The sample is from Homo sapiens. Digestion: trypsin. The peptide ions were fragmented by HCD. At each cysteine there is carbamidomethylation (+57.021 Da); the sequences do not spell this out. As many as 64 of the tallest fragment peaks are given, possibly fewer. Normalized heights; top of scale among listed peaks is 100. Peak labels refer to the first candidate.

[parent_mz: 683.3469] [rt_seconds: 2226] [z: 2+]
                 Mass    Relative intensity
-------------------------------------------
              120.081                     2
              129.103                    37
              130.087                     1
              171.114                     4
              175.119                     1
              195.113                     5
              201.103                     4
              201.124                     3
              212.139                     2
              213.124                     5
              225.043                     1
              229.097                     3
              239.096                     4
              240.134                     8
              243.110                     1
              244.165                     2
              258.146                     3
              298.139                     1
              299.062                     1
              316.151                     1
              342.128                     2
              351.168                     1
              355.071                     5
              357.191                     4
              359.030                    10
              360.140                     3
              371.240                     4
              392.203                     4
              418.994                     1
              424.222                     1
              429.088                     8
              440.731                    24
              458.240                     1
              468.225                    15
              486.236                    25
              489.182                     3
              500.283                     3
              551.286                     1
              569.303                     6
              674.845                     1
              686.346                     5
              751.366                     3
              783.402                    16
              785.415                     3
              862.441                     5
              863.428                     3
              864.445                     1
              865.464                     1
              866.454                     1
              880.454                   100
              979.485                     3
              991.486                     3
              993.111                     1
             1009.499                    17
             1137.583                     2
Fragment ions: 175.119 (y1 +R), 371.240 (y3 +PV), 500.283 (y4 +E), 686.346 (y6 +GE), 783.402 (y7 +P), 392.203 (y7(2+)), 880.454 (y8 +P), 440.731 (y8(2+)), 1009.499 (y9 +E), 1137.583 (y10 +K), 569.303 (y10(2+)), 229.097 (b1 +(ac)-W), 357.191 (b2 +K), 486.236 (b3 +E), 862.441 (y8-18), 863.428 (y8-17), 991.486 (y9-18), 468.225 (b3-18), 201.103 (a1), 458.240 (a3), 195.113 (internal PP), 240.134 (internal KE-18), 258.146 (internal KE)
Candidates, best first: {"(ac)-WKEPPGEEPVR": "very strong"}
Precursor mass error: +5.0 ppm
Share of listed intensity explained: 69%
Bonds covered: 8 of 10
Measured neutral mass: 1364.679 Da
Residues the ladder does not order: G6-E7, P9-V10